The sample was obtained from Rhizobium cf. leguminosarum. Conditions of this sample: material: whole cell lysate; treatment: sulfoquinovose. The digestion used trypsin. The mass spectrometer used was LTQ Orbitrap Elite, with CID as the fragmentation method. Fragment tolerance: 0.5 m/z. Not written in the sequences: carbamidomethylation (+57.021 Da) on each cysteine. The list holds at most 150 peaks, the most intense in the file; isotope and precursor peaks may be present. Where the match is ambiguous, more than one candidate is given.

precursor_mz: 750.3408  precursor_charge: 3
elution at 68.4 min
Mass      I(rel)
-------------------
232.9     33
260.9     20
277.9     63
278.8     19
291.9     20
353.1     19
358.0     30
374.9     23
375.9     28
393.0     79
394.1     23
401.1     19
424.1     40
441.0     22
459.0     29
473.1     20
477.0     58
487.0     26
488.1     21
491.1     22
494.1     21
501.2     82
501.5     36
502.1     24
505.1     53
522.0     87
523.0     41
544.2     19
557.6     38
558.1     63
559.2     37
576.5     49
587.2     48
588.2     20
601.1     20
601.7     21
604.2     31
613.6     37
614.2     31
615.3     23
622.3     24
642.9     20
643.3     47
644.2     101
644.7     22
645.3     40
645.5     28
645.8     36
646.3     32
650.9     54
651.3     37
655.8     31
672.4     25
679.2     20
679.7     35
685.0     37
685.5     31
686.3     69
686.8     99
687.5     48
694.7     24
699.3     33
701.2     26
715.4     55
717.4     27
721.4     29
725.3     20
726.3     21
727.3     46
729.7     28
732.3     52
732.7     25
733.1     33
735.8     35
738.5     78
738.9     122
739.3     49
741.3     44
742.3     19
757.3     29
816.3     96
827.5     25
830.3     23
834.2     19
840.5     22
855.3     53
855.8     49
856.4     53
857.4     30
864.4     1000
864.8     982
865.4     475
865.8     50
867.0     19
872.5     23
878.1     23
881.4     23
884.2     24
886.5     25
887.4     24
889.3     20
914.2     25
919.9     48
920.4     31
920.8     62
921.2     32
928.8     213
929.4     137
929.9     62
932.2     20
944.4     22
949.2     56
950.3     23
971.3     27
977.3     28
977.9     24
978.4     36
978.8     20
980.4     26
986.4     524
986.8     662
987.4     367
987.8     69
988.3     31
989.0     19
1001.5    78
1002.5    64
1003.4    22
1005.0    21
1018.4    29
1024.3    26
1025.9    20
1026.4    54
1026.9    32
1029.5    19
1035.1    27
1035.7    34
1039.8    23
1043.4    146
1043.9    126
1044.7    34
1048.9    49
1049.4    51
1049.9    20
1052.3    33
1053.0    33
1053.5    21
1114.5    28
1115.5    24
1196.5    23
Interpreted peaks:
- 277.9: b2
- 501.2: y10^2
- 522.0: b4
- 523.0: b4 iso1
- 587.2: y5
- 588.2: y5 iso1
- 644.2: b11-H2O^2
- 686.8: y13^2
- 816.3: y15^2
- 830.3: y8
- 864.4: y16^2
- 878.1: b7
- 928.8: b17^2 or y17^2
- 949.2: b8
- 950.3: b8 iso1
- 986.8: y18^2
- 1043.4: y19^2
- 1114.5: y11
- 1115.5: y11 iso1
Best candidate: YNDEPCVAWLGNDGAGHFVK (near certain)
Elemental formula: C100H141N27O31S
Error: -0.1 ppm
Explained intensity: 29%
Cleavages seen: 10 of 19
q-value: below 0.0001
Order not shown by the fragments: D3-E4, C6-V7, G11-N12, D13-A15, G16-K20